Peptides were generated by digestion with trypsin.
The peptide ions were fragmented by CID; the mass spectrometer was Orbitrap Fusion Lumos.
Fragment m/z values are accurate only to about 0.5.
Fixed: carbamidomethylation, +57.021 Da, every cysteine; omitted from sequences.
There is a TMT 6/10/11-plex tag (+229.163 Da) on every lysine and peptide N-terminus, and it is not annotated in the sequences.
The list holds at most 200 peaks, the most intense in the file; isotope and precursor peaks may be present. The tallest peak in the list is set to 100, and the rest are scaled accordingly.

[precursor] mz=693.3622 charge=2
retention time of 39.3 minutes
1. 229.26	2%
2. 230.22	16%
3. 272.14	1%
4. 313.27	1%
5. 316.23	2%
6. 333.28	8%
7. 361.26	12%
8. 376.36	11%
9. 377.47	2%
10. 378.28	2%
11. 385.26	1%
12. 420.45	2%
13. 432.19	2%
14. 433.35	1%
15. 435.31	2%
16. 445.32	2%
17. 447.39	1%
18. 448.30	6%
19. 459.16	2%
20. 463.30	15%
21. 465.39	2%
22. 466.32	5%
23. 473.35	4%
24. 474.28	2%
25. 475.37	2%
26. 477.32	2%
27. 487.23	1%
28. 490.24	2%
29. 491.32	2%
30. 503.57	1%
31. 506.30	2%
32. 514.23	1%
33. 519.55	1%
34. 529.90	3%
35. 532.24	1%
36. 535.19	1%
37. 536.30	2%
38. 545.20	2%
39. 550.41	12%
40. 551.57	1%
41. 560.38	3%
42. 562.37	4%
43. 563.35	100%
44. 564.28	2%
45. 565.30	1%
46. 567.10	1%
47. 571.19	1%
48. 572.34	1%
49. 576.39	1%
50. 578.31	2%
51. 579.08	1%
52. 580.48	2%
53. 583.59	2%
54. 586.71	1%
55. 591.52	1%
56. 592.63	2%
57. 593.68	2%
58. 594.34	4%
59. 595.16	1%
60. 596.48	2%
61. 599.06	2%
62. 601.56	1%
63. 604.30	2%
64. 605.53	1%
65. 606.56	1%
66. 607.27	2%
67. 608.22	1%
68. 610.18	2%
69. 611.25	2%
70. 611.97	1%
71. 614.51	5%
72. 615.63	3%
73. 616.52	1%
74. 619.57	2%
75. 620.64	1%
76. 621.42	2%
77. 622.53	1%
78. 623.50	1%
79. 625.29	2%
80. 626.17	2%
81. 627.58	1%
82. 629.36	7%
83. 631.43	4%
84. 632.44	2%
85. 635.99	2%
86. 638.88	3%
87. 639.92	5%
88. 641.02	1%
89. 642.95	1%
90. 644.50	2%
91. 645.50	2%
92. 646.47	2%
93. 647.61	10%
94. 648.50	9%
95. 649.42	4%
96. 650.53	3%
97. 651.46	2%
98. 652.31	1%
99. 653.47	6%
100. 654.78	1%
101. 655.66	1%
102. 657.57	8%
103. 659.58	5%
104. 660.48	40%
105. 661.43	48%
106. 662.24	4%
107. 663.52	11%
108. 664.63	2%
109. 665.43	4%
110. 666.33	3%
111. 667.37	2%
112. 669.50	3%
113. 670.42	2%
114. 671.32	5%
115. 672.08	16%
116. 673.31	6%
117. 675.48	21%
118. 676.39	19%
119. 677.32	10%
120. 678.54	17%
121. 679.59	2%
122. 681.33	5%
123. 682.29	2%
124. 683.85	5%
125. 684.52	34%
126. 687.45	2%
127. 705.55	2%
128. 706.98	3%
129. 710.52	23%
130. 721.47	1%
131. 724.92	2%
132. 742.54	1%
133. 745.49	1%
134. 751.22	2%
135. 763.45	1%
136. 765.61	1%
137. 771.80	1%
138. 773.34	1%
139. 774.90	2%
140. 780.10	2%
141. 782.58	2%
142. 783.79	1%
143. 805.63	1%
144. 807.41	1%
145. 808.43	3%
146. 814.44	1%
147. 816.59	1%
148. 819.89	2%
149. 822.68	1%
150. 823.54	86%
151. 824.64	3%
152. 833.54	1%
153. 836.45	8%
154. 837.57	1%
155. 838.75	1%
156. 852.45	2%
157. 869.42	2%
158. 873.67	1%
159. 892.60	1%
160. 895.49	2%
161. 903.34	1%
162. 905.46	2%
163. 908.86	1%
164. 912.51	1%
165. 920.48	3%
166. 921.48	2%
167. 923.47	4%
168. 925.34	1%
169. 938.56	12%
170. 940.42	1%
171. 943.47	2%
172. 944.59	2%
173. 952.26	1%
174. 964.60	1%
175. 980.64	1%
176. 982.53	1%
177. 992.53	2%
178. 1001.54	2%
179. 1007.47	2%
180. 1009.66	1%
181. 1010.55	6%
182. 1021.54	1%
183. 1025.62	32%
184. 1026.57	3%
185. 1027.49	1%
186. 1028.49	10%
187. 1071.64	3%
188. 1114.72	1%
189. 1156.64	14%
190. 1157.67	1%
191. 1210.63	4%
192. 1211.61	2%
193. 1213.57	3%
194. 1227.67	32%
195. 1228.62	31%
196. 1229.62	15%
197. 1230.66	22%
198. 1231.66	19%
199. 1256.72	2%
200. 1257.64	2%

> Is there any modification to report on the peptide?
No, nothing to report.

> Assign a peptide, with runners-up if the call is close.
MSDICSSK (99%)

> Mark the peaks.
mz,ion
333.28,a1
361.26,b1
376.36,y1
377.47,y1 M+1
448.30,b2
463.30,y2
550.41,y3
551.57,y3 M+1
563.35,b3
564.28,b3 M+1
684.52,precursor-H2O++
710.52,y4
808.43,a5
823.54,y5
824.64,y5 M+1
836.45,b5
837.57,b5 M+1
920.48,y6-H2O
923.47,b6
938.56,y6
1010.55,b7
1025.62,y7
1026.57,y7 M+1

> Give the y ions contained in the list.
y1, y2, y3, y4, y5, y6 and y7.